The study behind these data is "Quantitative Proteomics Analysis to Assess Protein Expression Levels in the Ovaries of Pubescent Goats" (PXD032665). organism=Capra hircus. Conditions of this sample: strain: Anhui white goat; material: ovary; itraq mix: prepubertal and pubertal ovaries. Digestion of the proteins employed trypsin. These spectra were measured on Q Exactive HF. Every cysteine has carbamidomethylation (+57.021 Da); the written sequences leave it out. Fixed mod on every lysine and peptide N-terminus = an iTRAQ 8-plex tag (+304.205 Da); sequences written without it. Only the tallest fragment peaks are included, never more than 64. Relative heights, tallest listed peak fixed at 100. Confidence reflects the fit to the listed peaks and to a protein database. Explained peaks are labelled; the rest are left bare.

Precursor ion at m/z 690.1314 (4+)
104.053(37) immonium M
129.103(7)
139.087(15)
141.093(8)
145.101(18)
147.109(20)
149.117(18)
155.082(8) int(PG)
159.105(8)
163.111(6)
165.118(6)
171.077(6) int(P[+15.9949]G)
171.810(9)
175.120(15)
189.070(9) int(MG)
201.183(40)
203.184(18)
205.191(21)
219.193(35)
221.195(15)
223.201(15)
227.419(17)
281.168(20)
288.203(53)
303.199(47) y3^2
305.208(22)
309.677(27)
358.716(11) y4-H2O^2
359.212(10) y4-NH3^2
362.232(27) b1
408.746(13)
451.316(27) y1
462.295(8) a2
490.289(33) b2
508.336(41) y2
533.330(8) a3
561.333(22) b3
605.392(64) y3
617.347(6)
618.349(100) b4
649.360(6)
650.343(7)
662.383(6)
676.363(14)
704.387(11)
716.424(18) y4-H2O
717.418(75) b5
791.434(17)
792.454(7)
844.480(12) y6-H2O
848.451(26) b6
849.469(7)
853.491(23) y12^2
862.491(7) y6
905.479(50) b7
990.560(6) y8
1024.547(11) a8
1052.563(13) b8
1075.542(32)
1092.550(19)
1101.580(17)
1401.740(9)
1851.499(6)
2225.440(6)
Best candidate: GQAGVMGFP[+15.9949]GP[+15.9949]KGAAGEPGK [moderate]
Observed mass: 2756.496 Da